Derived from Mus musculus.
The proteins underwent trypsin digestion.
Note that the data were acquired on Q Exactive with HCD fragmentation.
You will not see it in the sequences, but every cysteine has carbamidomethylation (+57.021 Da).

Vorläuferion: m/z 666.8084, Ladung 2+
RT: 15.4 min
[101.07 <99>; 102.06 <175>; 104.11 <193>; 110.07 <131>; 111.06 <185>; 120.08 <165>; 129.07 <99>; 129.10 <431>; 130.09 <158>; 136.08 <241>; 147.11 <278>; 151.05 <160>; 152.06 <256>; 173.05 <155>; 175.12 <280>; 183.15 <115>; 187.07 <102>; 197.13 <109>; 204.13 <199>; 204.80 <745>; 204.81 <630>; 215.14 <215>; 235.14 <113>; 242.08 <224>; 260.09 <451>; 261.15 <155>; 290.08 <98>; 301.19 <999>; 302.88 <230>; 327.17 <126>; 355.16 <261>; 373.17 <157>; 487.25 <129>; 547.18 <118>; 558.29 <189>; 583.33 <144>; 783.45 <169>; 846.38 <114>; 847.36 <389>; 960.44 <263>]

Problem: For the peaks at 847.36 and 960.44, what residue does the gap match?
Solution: The residue mass of leucine or isoleucine (L/I) is 113.08, which matches the gap of 113.08.

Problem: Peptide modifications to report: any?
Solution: Yes. Modification list: deamidation on Q7.

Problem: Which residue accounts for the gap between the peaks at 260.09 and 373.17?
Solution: The separation is 113.08, consistent with leucine or isoleucine (L/I) at residue mass 113.08.

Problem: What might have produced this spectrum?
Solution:
1. DGSLICQ[+0.9840]AGEPGK (prob. 0.99)

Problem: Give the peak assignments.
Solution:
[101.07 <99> int. AG-CO; 102.06 <175> imm(E); 104.11 <193> unknown; 110.07 <131> unknown; 111.06 <185> unknown; 120.08 <165> unknown; 129.07 <99> int. AG; 129.10 <431> y1-H2O+; 130.09 <158> y1-NH3+; 136.08 <241> unknown; 147.11 <278> y1+; 151.05 <160> unknown; 152.06 <256> unknown; 173.05 <155> b2+; 175.12 <280> unknown; 183.15 <115> unknown; 187.07 <102> int. GE; 197.13 <109> unknown; 204.13 <199> y2+; 204.80 <745> unknown; 204.81 <630> unknown; 215.14 <215> unknown; 235.14 <113> unknown; 242.08 <224> b3-H2O+; 260.09 <451> b3+; 261.15 <155> unknown; 290.08 <98> int. CQ[+0.9840]; 301.19 <999> y3+; 302.88 <230> unknown; 327.17 <126> unknown; 355.16 <261> b4-H2O+; 373.17 <157> b4+; 487.25 <129> y5+; 547.18 <118> unknown; 558.29 <189> y6+; 583.33 <144> unknown; 783.45 <169> unknown; 846.38 <114> unknown; 847.36 <389> y8+; 960.44 <263> y9+]